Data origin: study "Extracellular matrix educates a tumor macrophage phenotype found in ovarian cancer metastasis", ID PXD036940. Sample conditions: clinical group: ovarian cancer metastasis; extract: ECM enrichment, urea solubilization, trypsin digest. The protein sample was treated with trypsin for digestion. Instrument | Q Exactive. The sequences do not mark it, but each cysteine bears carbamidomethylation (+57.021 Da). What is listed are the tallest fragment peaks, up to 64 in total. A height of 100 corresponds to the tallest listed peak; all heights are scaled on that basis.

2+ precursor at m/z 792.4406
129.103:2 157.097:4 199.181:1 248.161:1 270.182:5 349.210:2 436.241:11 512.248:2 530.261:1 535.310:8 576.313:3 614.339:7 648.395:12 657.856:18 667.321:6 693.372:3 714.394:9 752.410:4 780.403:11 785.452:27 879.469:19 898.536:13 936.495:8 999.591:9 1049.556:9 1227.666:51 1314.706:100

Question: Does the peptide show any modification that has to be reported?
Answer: Yes, this peptide has carbamylation on the N-terminus.

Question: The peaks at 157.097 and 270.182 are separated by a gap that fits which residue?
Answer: The peaks are 113.085 apart, matching leucine or isoleucine (L/I) with residue mass 113.084.

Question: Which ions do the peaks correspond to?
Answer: a1 = 129.103 | b1 = 157.097 | y2 = 248.161 | b2 = 270.182 | y3 = 349.210 | y4 = 436.241 | y5 = 535.310 | y12(2+) = 614.339 | y6 = 648.395 | y13(2+) = 657.856 | y14(2+) = 714.394 | y7 = 785.452 | y8 = 898.536 | b9 = 936.495 | y9 = 999.591 | y12 = 1227.666 | y13 = 1314.706

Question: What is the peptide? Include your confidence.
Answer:
1) (+43.01)-LLSGGNTLHLVSTTK (confidence 85%)

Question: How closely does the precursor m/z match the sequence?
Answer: -0.8 ppm, based on a calculated m/z of 792.4412.

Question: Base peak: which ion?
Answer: For m/z 1314.706, the assignment is y13: the last 13 residues (SGGNTLHLVSTTK), charge 1+.